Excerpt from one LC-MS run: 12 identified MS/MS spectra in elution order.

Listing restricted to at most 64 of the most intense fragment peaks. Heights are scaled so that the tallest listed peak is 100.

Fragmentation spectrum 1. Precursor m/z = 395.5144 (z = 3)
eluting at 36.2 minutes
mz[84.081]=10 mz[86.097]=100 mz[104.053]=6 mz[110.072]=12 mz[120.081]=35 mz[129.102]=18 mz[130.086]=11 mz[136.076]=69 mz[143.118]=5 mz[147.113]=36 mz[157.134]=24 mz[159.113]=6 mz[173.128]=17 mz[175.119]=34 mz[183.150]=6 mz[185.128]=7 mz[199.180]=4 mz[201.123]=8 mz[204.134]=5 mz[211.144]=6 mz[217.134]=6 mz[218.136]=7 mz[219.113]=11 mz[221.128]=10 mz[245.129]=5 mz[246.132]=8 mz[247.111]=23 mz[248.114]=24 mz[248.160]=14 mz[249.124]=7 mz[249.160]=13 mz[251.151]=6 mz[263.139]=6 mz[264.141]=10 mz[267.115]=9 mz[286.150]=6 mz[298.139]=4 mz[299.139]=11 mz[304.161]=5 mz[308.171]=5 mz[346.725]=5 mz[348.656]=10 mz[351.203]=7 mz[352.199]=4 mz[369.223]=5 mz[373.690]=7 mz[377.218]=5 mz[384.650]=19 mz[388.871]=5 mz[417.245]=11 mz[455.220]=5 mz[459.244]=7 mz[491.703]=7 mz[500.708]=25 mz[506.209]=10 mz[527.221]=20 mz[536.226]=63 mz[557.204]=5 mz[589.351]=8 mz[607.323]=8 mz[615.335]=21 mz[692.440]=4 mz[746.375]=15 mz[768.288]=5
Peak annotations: 175.119 = y1 +R, 304.161 = y2 +E, 417.245 = y3 +L, 500.708 = y8(2+), 536.226 = y9(2+) +A, 185.128 = b2 +LA, 768.288 = b7, 286.150 = y2-H2O, 491.703 = y8-H2O(2+), 527.221 = y9-H2O(2+), 157.134 = a2, 86.097 = imm(L/I), 104.053 = imm(M)
Call: LAMVEADLER with a calcium ion in place of two protons (+37.947 Da) (unlocalised) - high, 90%

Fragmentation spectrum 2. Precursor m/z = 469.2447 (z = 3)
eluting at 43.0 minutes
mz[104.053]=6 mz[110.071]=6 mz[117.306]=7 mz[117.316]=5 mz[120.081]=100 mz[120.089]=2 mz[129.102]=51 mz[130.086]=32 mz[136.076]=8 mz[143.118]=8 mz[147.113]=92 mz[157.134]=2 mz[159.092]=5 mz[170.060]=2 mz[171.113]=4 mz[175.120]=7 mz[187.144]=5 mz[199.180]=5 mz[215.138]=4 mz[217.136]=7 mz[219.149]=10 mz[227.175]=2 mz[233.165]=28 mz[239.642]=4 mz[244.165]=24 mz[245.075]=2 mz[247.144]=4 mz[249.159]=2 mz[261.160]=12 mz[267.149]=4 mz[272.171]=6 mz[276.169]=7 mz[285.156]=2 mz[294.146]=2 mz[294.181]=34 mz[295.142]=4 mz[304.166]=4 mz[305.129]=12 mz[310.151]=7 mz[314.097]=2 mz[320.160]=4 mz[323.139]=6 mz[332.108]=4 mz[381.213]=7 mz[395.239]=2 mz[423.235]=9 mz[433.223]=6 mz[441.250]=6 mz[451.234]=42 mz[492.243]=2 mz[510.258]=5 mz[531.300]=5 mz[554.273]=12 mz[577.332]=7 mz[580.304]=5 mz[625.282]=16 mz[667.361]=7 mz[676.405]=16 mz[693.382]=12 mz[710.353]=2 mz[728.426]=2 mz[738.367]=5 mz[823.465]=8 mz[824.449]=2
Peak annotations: 147.113 = y1 +K, 294.181 = y2 +F, 381.213 = y3 +S, 510.258 = y4 +E, 625.282 = y5 +D, 738.367 = y6 +L, 310.151 = b3 +ATH, 423.235 = b4 +I, 554.273 = b5 +M, 667.361 = b6 +L, 129.102 = y1-H2O, 130.086 = y1-NH3, 276.169 = y2-H2O, 492.243 = y4-H2O, 395.239 = a4, 199.180 = LL-CO internal, 227.175 = LL internal, 245.075 = DE internal, 314.097 = DES-H2O internal, 332.108 = DES internal, 104.053 = imm(M), 110.071 = imm(H), 120.081 = imm(F)
Call: ATHIMLLDESFK as its M+1 isotope - very high, 99%
Monoisotopic mass: 1403.7119 Da

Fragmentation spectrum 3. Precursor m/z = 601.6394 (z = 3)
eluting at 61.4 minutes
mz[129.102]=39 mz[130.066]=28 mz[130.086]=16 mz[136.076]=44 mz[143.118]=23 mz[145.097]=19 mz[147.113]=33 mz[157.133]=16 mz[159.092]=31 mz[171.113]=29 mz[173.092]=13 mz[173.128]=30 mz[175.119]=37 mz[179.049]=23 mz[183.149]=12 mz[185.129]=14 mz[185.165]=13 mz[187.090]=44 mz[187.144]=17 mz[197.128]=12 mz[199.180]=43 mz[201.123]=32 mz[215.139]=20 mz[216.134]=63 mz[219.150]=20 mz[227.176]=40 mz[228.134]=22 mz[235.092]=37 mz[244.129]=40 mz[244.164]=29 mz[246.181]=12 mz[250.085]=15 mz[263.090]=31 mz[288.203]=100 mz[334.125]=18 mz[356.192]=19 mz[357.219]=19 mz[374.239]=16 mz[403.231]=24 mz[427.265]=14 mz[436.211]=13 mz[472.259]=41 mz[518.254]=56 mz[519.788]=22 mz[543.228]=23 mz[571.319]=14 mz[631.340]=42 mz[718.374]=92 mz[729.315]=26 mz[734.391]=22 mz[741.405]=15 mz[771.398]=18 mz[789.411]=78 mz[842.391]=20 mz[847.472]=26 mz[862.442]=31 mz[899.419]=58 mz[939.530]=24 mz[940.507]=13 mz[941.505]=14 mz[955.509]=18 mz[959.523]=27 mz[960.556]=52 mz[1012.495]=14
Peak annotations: 175.119 = y1 +R, 288.203 = y2 +L, 403.231 = y3 +D, 518.254 = y4 +D, 631.340 = y5 +L, 718.374 = y6 +S, 789.411 = y7 +A, 959.523 = y9 +GL, 543.228 = b5, 729.315 = b6 +W, 842.391 = b7 +L, 899.419 = b8 +G, 1012.495 = b9 +L, 771.398 = y7-H2O, 941.505 = y9-H2O, 136.076 = imm(Y), 159.092 = imm(W)
Call: GANHYWLGLASLDDLR as its M+2 isotope - very high, 99%
Monoisotopic mass: 1799.8955 Da

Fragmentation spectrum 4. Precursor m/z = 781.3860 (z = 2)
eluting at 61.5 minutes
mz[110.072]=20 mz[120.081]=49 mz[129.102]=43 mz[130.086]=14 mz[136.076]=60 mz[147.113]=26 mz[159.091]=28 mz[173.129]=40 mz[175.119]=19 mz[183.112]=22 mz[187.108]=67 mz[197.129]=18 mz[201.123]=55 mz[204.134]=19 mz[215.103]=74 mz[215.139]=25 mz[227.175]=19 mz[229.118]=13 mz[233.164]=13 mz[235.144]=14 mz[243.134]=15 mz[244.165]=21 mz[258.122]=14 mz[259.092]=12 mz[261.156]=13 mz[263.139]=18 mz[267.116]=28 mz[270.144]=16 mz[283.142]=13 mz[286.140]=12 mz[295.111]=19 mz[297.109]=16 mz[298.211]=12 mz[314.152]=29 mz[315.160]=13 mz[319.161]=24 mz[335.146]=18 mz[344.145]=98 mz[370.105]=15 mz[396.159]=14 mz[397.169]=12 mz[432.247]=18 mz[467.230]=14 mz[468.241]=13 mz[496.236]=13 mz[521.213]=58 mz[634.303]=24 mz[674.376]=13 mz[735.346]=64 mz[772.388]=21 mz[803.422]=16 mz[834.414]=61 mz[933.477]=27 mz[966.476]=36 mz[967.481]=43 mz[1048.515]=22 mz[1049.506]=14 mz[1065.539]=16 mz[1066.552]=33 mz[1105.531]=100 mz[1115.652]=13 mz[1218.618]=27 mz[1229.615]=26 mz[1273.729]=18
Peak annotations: 175.119 = y1 +R, 335.146 = y2 +C(cam), 521.213 = y4 +GE, 634.303 = y5 +I, 735.346 = y6 +T, 834.414 = y7 +V, 933.477 = y8 +V, 1048.515 = y9 +D, 1105.531 = y10 +G, 1218.618 = y11 +I, 215.103 = b2 +DV, 344.145 = b3 +E, 496.236 = b5-H2O, 187.108 = a2, 286.140 = IGD internal
Call: DVEIGDVVTIGEC(cam)R - high, 90%
Monoisotopic mass: 1560.7454 Da

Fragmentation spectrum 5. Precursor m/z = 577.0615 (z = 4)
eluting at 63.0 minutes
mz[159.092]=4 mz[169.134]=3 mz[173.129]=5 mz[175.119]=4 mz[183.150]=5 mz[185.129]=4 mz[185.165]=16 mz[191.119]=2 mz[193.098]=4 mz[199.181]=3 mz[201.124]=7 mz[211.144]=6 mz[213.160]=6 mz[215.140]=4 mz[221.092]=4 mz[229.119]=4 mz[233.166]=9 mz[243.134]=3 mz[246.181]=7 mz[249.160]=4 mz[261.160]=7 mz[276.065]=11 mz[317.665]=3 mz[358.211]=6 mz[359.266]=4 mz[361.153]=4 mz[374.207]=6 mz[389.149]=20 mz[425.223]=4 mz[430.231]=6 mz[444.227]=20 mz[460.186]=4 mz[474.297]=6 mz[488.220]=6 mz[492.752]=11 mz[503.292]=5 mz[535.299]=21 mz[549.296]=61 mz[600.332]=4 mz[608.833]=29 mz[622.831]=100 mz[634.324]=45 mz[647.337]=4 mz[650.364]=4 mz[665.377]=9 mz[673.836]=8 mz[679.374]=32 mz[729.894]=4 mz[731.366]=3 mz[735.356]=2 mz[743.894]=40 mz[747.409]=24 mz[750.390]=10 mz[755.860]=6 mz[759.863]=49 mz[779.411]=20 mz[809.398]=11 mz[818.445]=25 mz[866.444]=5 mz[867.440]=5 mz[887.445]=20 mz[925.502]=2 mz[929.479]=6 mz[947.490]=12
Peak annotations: 246.181 = y2 +VK, 359.266 = y3 +I, 474.297 = y4 +D, 634.324 = y5 +C(cam), 317.665 = y5(2+), 747.409 = y6 +L, 374.207 = y6(2+), 818.445 = y7 +A, 947.490 = y8 +E, 261.160 = b5(2+), 750.390 = b7 +ND, 887.445 = b8 +H, 444.227 = b8(2+), 492.752 = b9(2+) +P, 549.296 = b10(2+) +L, 622.831 = b11(2+) +F, 679.374 = b12(2+) +I, 743.894 = b13(2+) +E, 779.411 = b14(2+) +A, 929.479 = y8-H2O, 183.150 = PL-CO internal, 185.129 = AL internal, 185.165 = IV-CO internal, 201.124 = DI-CO internal, 211.144 = PL internal, 213.160 = IV internal, 215.140 = IE-CO internal, 229.119 = DI internal, 243.134 = IE internal, 276.065 = C(cam)D internal, 358.211 = PLF internal, 389.149 = LC(cam)D internal, 460.186 = ALC(cam)D internal, 488.220 = C(cam)DIV internal
Call: RVPAPNDHPLFIEALC(cam)DIVK as its M+1 isotope - very high, 99%
Monoisotopic mass: 2303.2096 Da

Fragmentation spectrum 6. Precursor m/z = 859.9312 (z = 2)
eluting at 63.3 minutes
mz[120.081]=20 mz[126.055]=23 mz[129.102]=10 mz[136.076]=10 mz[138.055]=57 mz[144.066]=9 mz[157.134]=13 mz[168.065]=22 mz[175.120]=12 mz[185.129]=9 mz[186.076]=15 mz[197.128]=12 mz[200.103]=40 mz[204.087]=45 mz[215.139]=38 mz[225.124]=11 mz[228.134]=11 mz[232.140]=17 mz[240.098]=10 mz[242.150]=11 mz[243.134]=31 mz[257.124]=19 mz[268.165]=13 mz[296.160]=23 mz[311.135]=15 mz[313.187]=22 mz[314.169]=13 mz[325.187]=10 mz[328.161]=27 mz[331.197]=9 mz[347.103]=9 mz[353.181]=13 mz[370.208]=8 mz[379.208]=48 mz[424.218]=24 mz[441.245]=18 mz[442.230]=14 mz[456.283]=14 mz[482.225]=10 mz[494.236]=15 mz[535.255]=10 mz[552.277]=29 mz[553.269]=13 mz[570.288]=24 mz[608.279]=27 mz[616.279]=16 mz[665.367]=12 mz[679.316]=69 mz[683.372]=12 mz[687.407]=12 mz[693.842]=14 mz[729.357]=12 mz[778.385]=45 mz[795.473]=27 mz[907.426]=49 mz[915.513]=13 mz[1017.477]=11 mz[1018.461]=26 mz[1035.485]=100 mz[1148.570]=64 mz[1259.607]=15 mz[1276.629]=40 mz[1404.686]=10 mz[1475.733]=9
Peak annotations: 175.120 = y1 +R, 232.140 = y2 +G, 379.208 = y3 +F, 494.236 = y4 +D, 608.279 = y5 +N, 679.316 = y6 +A, 778.385 = y7 +V, 907.426 = y8 +E, 1035.485 = y9 +Q, 1148.570 = y10 +I, 1276.629 = y11 +Q, 1404.686 = y12 +Q, 1475.733 = y13 +A, 243.134 = b2 +EL, 314.169 = b3 +A, 442.230 = b4 +Q, 570.288 = b5 +Q, 683.372 = b6 +I, 1017.477 = y9-H2O, 1018.461 = y9-NH3, 1259.607 = y11-NH3, 693.842 = y12-H2O(2+), 729.357 = y13-H2O(2+), 225.124 = b2-H2O, 296.160 = b3-H2O, 424.218 = b4-H2O, 552.277 = b5-H2O, 665.367 = b6-H2O, 215.139 = a2, 157.134 = LA-CO internal, 185.129 = LA internal, 200.103 = AQ internal, 242.150 = QI internal, 257.124 = QQ internal, 313.187 = LAQ internal, 328.161 = AQQ internal, 370.208 = QQI internal, 441.245 = LAQQ internal, 120.081 = imm(F)
Call: ELAQQIQEVANDFGR as its M+1 isotope - very high, 99%
Monoisotopic mass: 1716.8431 Da

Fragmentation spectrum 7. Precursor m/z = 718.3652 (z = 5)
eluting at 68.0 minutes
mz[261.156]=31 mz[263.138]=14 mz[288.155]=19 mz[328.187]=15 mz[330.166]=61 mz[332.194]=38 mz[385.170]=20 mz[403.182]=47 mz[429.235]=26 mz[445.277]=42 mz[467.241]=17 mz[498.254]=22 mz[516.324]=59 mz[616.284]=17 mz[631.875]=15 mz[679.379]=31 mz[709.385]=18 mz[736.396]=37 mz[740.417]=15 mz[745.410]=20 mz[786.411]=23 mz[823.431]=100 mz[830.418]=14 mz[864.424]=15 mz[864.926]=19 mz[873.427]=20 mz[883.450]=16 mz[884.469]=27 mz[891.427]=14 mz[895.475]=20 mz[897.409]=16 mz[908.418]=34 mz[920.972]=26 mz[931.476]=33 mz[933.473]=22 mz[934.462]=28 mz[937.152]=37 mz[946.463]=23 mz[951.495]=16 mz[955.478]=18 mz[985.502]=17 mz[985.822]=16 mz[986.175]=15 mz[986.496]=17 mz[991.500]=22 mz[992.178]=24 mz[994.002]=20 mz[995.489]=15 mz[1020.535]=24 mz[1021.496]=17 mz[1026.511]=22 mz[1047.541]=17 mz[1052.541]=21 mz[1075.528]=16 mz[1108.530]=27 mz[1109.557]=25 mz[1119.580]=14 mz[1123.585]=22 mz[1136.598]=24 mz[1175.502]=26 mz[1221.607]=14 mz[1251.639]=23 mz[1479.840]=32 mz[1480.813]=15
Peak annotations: 261.156 = y2 +NK, 332.194 = y3 +A, 445.277 = y4 +L, 679.379 = y6 +YA, 736.396 = y7 +G, 823.431 = y8 +S, 951.495 = y9 +Q, 937.152 = y25(3+), 991.500 = y26(3+) +Y, 288.155 = b3 +SVT, 403.182 = b4 +D, 1047.541 = b10, 1109.557 = b30(3+), 933.473 = y9-H2O, 934.462 = y9-NH3, 467.241 = y9-H2O(2+), 385.170 = b4-H2O, 498.254 = b5-H2O, 263.138 = VY internal, 328.187 = DIV internal, 330.166 = TDI internal, 429.235 = VTDI internal
Call: SVTDIVYPTAWHSFLPFHHSLSIQSGYALANK as its M+1 isotope - high, 90%
Monoisotopic mass: 3585.8045 Da

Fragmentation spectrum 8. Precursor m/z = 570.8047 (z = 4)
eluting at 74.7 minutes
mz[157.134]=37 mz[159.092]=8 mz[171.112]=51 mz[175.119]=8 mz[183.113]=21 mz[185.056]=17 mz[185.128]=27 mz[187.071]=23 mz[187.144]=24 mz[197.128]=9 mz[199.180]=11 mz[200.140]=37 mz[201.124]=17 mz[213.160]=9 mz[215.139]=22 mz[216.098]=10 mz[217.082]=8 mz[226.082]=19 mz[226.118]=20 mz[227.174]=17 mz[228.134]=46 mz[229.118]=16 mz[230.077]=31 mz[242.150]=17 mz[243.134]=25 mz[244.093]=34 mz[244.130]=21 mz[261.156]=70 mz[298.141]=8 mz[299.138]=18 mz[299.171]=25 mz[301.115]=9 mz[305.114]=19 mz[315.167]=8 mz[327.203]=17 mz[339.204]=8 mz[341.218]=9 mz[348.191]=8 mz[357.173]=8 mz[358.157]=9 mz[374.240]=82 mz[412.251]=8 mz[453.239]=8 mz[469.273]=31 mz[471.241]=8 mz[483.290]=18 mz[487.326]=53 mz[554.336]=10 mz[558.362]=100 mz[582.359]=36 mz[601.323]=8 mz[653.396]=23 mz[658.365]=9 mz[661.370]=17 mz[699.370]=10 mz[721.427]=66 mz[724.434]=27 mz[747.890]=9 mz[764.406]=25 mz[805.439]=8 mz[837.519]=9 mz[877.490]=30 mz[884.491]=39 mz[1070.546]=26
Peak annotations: 261.156 = y2 +NK, 374.240 = y3 +L, 487.326 = y4 +I, 558.362 = y5 +A, 721.427 = y6 +Y, 884.491 = y7 +Y, 1070.546 = y9 +GE, 171.112 = b2 +AV, 228.134 = b3 +G, 341.218 = b4 +L, 469.273 = b5 +Q, 582.359 = b6 +L, 653.396 = b7 +A, 724.434 = b8 +A, 837.519 = b9 +I, 244.130 = y2-NH3, 200.140 = a3, 157.134 = LA-CO internal, 185.128 = LA internal, 187.071 = EG internal, 199.180 = IL-CO internal, 215.139 = IE-CO internal, 216.098 = EN-CO internal, 226.082 = EN-H2O internal, 227.174 = IL internal, 242.150 = LQ internal, 243.134 = IE internal, 244.093 = EN internal, 299.171 = GLQ internal, 301.115 = NEG internal, 348.191 = YAI internal, 357.173 = IEN internal
Call: AVGLQLAAIENEGEYYAILNK as its M+1 isotope - very high, 99%
Monoisotopic mass: 2278.1845 Da

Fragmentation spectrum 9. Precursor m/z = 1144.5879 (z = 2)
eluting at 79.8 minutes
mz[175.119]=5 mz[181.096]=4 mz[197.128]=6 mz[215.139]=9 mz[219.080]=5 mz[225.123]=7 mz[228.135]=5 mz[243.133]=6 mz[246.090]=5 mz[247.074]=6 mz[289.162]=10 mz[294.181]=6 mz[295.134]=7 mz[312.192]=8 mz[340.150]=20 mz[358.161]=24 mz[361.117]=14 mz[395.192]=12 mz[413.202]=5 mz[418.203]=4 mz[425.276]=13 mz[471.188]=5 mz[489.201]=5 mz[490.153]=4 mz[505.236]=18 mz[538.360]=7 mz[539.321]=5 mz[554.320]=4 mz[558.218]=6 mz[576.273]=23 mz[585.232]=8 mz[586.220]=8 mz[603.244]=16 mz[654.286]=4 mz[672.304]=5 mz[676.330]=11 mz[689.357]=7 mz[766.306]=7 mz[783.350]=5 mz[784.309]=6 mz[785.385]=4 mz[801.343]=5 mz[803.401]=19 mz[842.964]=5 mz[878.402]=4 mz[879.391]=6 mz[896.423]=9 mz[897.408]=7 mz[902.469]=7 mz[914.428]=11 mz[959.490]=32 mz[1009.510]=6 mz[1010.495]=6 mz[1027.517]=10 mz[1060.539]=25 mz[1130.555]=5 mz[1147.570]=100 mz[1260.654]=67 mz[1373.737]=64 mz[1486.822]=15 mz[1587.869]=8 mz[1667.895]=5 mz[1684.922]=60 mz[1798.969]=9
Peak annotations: 175.119 = y1 +R, 289.162 = y2 +N, 418.203 = y3 +E, 505.236 = y4 +S, 576.273 = y5 +A, 689.357 = y6 +I, 803.401 = y7 +N, 902.469 = y8 +V, 959.490 = y9 +G, 1060.539 = y10 +T, 1147.570 = y11 +S, 1260.654 = y12 +I, 1373.737 = y13 +L, 1486.822 = y14 +L, 1587.869 = y15 +T, 1684.922 = y16 +P, 842.964 = y16(2+), 1798.969 = y17 +N, 243.133 = b2 +EI, 358.161 = b3 +D, 489.201 = b4 +M, 603.244 = b5 +N, 801.343 = b7 +PT, 914.428 = b8 +L, 1027.517 = b9 +L, 785.385 = y7-H2O, 1667.895 = y16-NH3, 225.123 = b2-H2O, 340.150 = b3-H2O, 471.188 = b4-H2O, 585.232 = b5-H2O, 586.220 = b5-NH3, 896.423 = b8-H2O, 897.408 = b8-NH3, 1009.510 = b9-H2O, 1010.495 = b9-NH3, 215.139 = a2, 219.080 = DM-CO internal, 228.135 = NI internal, 246.090 = MN internal, 247.074 = DM internal, 294.181 = PTL-H2O internal, 312.192 = PTL internal, 361.117 = DMN internal, 425.276 = PTLL internal, 538.360 = PTLLI internal
Call: EIDMNPTLLISTGVNIASENR as its M+1 isotope - very high, 99%
Monoisotopic mass: 2286.1526 Da

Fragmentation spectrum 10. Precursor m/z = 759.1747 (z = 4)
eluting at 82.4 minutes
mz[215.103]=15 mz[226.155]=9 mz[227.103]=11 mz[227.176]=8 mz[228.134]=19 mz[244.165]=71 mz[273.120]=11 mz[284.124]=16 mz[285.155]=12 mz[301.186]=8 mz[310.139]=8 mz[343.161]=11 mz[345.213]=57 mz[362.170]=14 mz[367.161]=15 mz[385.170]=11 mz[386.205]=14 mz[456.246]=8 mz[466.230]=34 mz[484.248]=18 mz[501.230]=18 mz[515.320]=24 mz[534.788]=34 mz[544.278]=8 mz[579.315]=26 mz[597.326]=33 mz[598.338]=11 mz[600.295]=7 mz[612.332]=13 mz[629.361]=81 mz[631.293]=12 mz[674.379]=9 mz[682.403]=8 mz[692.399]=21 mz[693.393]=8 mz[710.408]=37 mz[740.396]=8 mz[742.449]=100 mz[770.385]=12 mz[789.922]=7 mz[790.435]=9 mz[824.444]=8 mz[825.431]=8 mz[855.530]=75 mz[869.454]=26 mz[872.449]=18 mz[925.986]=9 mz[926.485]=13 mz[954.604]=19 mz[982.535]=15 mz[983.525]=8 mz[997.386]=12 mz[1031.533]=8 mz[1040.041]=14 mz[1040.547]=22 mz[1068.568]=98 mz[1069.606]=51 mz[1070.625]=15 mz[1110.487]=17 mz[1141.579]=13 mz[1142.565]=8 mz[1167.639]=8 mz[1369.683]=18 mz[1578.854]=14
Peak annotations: 244.165 = y2 +PK, 345.213 = y3 +T, 515.320 = y5 +GL, 629.361 = y6 +N, 742.449 = y7 +I, 855.530 = y8 +L, 954.604 = y9 +V, 284.124 = b3 +GPE, 385.170 = b4 +T, 597.326 = b6 +VL, 710.408 = b7 +I, 740.396 = b14(2+), 1578.854 = b15 +V, 789.922 = b15(2+), 925.986 = b18(2+) +SAN, 982.535 = b19(2+) +L, 1040.041 = b20(2+) +D, 226.155 = y2-H2O, 612.332 = y6-NH3, 367.161 = b4-H2O, 466.230 = b5-H2O, 579.315 = b6-H2O, 692.399 = b7-H2O, 824.444 = b16-H2O(2+), 1031.533 = b20-NH3(2+), 215.103 = DV internal, 227.103 = PE internal, 227.176 = LI internal, 228.134 = NL internal, 273.120 = SAN internal, 285.155 = ING internal, 343.161 = NLD internal, 386.205 = SANL internal, 926.485 = b18(2+) 13C, 1040.547 = b20(2+) 13C
Call: GPETVLIGMNKPELVSANLDVLINGLTPK as its M+1 isotope - very high, 99%
Monoisotopic mass: 3031.6628 Da

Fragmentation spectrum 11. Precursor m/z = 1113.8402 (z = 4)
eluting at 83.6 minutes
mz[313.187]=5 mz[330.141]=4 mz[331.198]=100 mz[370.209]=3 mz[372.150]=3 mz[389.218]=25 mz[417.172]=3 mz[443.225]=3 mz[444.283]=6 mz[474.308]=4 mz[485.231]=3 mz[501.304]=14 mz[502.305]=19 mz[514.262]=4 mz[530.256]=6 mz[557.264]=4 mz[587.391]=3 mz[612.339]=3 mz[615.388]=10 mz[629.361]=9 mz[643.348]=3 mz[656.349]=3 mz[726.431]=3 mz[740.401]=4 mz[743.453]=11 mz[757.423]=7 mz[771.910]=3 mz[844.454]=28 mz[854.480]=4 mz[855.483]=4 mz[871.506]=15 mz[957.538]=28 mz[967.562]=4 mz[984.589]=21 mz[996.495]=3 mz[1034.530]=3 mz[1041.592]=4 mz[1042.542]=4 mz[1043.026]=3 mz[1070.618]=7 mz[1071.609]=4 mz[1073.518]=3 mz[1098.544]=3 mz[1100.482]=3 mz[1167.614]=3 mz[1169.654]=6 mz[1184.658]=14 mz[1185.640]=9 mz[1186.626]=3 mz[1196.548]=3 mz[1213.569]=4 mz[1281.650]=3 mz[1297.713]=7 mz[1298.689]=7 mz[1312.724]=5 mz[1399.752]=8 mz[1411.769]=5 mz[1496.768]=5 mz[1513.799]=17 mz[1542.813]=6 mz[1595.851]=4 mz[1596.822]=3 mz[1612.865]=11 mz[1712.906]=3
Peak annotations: 331.198 = y3 +PSK, 444.283 = y4 +L, 501.304 = y5 +G, 629.361 = y6 +Q, 757.423 = y7 +Q, 844.454 = y8 +S, 957.538 = y9 +L, 1070.618 = y10 +I, 1184.658 = y11 +N, 1312.724 = y12 +Q, 1399.752 = y13 +S, 1513.799 = y14 +N, 1612.865 = y15 +V, 389.218 = b3 +FQL, 502.305 = b4 +I, 615.388 = b5 +L, 743.453 = b6 +Q, 871.506 = b7 +Q, 984.589 = b8 +I, 1297.713 = b11 +GQQ, 1411.769 = b12 +N, 1542.813 = b13 +M, 1712.906 = b15 +GL, 313.187 = y3-H2O, 612.339 = y6-NH3, 740.401 = y7-NH3, 370.209 = y7-H2O(2+), 1496.768 = y14-NH3, 1595.851 = y15-NH3, 854.480 = b7-NH3, 967.562 = b8-NH3, 474.308 = a4, 587.391 = a5, 330.141 = SQN internal, 372.150 = NQE internal, 417.172 = SSQN internal, 443.225 = SQNI internal, 855.483 = b7-NH3 13C
Call: FQLILQQIGQQNMGLNQELLSSQNIVNSQNILSQQGLPSK as its M+1 isotope - high, 85%; else FQLILQQIGQQNMGLN(deam)QELLSSQNIVNSQNILSQQGLPSK - very low, 5%
Either deamidation, or the instrument picked a heavier isotope.
Monoisotopic mass: 4450.3278 Da

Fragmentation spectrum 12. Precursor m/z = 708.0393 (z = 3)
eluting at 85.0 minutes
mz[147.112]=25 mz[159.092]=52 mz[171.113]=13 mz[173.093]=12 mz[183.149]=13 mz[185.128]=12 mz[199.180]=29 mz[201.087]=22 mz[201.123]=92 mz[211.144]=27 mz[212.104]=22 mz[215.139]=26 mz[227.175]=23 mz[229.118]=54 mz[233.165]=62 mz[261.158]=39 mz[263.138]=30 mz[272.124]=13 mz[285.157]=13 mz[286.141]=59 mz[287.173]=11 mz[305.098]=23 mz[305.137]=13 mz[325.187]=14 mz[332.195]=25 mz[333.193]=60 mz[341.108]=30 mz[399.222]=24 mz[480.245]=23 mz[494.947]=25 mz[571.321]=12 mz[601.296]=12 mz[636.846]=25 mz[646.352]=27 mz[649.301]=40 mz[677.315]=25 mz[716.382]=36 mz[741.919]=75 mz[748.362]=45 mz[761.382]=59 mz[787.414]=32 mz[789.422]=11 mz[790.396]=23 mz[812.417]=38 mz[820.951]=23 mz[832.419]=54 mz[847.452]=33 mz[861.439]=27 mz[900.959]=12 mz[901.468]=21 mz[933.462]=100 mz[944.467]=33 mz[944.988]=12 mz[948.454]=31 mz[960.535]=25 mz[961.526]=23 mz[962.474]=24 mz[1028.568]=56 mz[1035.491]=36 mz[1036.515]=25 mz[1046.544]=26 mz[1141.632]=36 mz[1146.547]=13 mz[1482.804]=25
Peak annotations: 147.112 = y1 +K, 333.193 = y2 +W, 646.352 = y5 +AEI, 761.382 = y6 +D, 832.419 = y7 +A, 933.462 = y8 +T, 1046.544 = y9 +L, 261.158 = b2 +FL, 962.474 = b9, 1141.632 = y10-H2O, 571.321 = y10-H2O(2+), 944.467 = b9-H2O, 233.165 = a2, 159.092 = imm(W)
Call: FLSNWLGSGLLTADAEIWK as its M+1 isotope - very high, 98%
Monoisotopic mass: 2120.0942 Da

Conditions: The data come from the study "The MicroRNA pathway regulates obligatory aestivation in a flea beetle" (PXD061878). Sampled organism(s): Psylliodes chrysocephalus. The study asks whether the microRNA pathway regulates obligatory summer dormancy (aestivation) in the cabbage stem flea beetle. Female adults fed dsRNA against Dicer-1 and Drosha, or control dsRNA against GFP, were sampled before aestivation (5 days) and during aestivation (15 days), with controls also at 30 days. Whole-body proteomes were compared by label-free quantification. The sample: material: whole body, adult females (pool of 4). Enzyme used for proteolysis: trypsin. The mass spectrometer used was Q Exactive, with HCD as the fragmentation method.